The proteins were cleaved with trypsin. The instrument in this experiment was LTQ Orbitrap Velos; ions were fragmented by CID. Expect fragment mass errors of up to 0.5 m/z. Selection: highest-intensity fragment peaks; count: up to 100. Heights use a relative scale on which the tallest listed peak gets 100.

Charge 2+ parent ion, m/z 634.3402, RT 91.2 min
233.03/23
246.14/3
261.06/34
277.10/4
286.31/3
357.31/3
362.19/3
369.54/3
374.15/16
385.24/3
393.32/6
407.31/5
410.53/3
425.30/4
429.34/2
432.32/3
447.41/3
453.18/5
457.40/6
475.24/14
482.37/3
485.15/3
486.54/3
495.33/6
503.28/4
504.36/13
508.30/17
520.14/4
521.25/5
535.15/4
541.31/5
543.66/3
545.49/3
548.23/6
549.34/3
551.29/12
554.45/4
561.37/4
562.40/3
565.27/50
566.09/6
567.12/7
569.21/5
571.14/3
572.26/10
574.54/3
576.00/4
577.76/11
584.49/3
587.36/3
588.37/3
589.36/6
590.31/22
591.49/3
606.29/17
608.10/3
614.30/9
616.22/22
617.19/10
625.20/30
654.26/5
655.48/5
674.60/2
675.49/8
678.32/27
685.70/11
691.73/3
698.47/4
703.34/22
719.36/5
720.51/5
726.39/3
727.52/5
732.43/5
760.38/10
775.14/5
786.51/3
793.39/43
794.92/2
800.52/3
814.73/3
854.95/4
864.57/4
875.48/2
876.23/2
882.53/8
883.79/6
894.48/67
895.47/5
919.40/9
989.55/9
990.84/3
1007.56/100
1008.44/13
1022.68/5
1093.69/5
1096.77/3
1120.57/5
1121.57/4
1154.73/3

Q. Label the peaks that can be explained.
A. [(246.14, "y2 +AR"), (393.32, "y3 +F"), (508.30, "y4 +D"), (565.27, "y5 +G"), (678.32, "y6 +L"), (793.39, "y7 +D"), (894.48, "y8 +T"), (1007.56, "y9 +L"), (504.36, "y9^2"), (577.76, "y10^2 +F"), (261.06, "b2 +IF"), (374.15, "b3 +L"), (475.24, "b4 +T"), (590.31, "b5 +D"), (703.34, "b6 +L"), (760.38, "b7 +G"), (875.48, "b8 +D"), (548.23, "y5-NH3"), (989.55, "y9-H2O"), (572.26, "b5-H2O"), (233.03, "a2"), (732.43, "a7"), (625.20, "parent-H2O^2"), (566.09, "y5 M+1"), (591.49, "b5 M+1"), (895.47, "y8 M+1"), (1008.44, "y9 M+1")]

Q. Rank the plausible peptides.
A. IFLTDLGDFAR
P(correct): 99%
Alternative assignments: none close